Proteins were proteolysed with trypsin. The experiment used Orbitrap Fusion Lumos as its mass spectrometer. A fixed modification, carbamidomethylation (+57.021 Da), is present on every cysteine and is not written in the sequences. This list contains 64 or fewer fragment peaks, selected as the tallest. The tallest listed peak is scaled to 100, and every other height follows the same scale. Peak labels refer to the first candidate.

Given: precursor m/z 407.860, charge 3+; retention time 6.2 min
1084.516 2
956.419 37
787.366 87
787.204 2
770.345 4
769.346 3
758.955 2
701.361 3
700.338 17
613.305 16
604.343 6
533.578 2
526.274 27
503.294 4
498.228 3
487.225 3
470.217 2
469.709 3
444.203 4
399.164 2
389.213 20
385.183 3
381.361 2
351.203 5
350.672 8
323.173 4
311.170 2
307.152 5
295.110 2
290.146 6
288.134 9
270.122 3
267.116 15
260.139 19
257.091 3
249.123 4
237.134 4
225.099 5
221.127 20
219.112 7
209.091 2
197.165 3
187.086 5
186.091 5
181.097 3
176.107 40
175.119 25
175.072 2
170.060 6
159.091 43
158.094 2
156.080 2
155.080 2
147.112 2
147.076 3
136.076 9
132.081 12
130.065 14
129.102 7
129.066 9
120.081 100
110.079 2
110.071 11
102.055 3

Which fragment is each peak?
immonium F (120.081), y7 (787.366), immonium W (159.091), y8-NH3 (956.419), y4 (526.274), y1 (175.119), a2 (221.127), y3 (389.213), int. TW-CO (260.139), y6 (700.338), y5 (613.305), immonium H (110.071), int. TW (288.134), y6²⁺ (350.672), y2 (290.146), y5²⁺ (307.152), int. SH (225.099), y7-NH3 (770.345), b2 (249.123), int. HV (237.134), y7-H2O²⁺ (385.183), int. TW-H2O (270.122), int. SS-CO (147.076), y7-H2O (769.346), y8²⁺ (487.225), int. SSSH (399.164), y1-NH3 (158.094), int. SS (175.072)

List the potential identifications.
FTWSSSHVDR [0.99]

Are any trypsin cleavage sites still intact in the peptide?
Missed sites: 0.